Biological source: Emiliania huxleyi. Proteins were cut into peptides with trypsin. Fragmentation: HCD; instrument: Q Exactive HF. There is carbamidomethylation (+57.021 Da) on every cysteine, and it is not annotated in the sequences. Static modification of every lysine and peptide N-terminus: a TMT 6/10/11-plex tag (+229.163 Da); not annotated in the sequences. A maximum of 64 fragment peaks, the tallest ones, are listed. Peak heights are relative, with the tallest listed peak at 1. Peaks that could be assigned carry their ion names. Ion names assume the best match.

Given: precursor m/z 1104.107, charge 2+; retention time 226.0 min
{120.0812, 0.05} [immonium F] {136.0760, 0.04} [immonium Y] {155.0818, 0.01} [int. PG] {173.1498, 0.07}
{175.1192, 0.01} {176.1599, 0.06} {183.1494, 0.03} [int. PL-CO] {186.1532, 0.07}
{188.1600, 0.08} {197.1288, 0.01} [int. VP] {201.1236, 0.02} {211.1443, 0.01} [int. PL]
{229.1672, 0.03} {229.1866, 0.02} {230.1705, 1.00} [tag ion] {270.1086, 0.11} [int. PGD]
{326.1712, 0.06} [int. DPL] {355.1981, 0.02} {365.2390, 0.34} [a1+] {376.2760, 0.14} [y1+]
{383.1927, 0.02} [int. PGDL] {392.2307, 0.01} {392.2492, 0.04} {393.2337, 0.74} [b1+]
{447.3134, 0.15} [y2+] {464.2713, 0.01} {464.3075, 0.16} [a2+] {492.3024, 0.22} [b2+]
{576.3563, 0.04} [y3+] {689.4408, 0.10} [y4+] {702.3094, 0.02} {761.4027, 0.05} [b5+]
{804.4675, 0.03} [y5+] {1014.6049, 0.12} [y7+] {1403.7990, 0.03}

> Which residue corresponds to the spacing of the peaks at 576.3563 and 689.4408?
Taking the difference yields 113.0845, in agreement with leucine or isoleucine (L/I), residue mass 113.0841.

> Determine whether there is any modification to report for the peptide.
The answer is no.

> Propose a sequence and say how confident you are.
YVPGDLGFDPLDLEAK
Confidence: near certain

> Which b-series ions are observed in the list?
b1, b2 and b5.